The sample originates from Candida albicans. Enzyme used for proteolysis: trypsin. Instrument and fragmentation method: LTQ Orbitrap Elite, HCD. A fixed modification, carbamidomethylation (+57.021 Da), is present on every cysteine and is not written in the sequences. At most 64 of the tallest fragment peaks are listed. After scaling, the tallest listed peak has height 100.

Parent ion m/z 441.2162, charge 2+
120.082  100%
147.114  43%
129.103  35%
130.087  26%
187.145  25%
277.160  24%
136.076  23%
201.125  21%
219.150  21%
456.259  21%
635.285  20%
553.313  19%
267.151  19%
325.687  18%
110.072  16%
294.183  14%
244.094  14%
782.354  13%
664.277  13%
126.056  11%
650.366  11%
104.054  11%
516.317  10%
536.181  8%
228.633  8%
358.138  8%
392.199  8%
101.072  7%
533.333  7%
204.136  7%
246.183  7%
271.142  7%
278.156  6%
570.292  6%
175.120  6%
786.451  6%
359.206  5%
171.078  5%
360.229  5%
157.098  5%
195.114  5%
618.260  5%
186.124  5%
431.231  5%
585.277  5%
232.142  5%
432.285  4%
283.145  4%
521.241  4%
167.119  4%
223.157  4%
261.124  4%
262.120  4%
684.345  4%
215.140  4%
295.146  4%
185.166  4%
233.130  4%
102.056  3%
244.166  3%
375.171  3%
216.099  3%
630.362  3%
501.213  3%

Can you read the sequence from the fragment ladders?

Converting the precursor at m/z 441.2162 (2+) to neutral mass gives 880.418 Da.

The y series goes from the C-terminus, and its starting value is water plus a proton (19.018):
y1 147.114: +128.096 = K
y2 278.156: +131.042 = M
y3 392.199: +114.043 = N
y4 521.241: +129.042 = E
y5 635.285: +114.044 = N
y6 782.354: +147.069 = F
What is left from the last y ion to MH+: 99.07 = V

VFNENMK matches; calculated mass 880.411 Da.

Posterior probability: 99%
Peak annotations:
mz,ion
102.06,E immonium
104.05,M immonium
120.08,F immonium
129.10,y1-H2O
130.09,y1-NH3
147.11,y1
219.15,a2
261.12,y4²⁺
278.16,y2
358.14,NEN internal
375.17,y3-NH3
392.20,y3
521.24,y4
618.26,y5-NH3
635.29,y5
782.35,y6